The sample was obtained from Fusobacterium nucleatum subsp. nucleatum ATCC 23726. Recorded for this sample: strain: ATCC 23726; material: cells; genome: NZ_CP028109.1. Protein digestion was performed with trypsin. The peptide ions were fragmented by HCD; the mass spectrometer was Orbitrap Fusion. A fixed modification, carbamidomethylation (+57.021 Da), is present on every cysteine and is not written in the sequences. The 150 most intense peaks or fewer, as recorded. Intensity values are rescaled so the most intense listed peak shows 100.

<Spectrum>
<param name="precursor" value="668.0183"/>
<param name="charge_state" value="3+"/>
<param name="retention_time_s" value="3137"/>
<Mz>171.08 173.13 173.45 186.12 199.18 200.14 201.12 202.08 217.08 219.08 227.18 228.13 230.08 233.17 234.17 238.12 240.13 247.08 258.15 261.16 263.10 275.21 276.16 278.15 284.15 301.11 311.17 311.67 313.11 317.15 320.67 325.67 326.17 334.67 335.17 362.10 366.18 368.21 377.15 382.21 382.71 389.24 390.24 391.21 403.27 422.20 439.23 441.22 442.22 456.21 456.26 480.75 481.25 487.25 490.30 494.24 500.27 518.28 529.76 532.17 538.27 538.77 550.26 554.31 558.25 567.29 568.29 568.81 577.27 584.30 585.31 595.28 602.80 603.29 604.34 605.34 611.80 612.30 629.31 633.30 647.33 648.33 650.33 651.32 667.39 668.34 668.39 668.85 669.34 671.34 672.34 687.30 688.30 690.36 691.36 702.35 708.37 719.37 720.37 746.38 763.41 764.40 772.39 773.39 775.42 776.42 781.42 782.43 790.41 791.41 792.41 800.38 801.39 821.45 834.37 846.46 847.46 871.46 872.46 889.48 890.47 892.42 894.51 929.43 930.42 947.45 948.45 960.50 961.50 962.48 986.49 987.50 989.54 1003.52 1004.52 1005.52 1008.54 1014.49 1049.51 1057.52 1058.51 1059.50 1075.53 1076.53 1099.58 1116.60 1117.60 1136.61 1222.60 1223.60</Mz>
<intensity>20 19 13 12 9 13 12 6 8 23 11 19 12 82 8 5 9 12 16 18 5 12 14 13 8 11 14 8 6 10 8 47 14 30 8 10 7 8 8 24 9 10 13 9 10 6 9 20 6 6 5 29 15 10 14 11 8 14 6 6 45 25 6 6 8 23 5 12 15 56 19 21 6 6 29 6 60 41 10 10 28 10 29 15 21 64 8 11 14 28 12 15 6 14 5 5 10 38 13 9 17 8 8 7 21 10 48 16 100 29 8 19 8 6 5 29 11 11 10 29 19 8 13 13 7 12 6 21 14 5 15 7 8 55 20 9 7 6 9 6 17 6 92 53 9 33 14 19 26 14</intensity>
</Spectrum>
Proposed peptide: unidentified